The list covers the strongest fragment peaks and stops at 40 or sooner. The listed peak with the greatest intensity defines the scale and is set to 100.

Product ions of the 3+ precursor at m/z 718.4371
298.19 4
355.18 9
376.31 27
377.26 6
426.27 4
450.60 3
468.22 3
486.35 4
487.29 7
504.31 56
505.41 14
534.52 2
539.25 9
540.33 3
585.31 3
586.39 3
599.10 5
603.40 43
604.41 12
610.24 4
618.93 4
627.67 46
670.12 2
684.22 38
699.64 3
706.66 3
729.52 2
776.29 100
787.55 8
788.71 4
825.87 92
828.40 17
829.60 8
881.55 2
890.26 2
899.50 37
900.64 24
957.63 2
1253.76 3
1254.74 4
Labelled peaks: {"b14++": 776.29, "b15++": 825.87, "y2": 504.31, "b11++ or y10++": 627.67, "y3": 603.40, "b12++": 684.22, "b7": 899.50, "y1": 376.31, "y6": 900.64, "b6": 828.40, "y2 13C": 505.41, "y3 13C": 604.41, "y5": 787.55, "b6 13C": 829.60, "y2-NH3": 487.29, "y1 13C": 377.26, "b10++": 599.10, "y10": 1254.74, "y2-H2O": 486.35, "y5 13C": 788.71, "b2-H2O": 426.27, "b11": 1253.76, "y3-NH3": 586.39, "y3-H2O": 585.31, "b9++": 534.52, "b5": 729.52, "b7-H2O": 881.55, "y7": 957.63}
Best candidate: [+229.1629]-ITVEGVAPAEGLAIVQK[+229.1629]
Probability correct: 0.99
Not ruled out: none close
Modified residues: a TMT 6/10/11-plex tag on the N-terminus and a TMT 6/10/11-plex tag on K17
Elemental formula: C92[13C]8H171N21[15N]2O28
Theoretical neutral mass: 2152.2873 Da
Error: +1.0 ppm
Bond coverage: 10 of 16
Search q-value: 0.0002
Stretches of unproven order: I1-G5, P8-A9, A13-I14

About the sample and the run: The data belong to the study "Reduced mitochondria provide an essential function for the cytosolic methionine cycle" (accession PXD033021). Sampled organism(s): Paratrimastix pyriformis. Recorded for this sample: material: cells; tmt channels: differential centrifugation subcellular fractions (LOPIT). The proteins were cleaved with trypsin. Precursors were fragmented using CID; instrument: Orbitrap Fusion. MS2 resolution: low (0.5 m/z tolerance).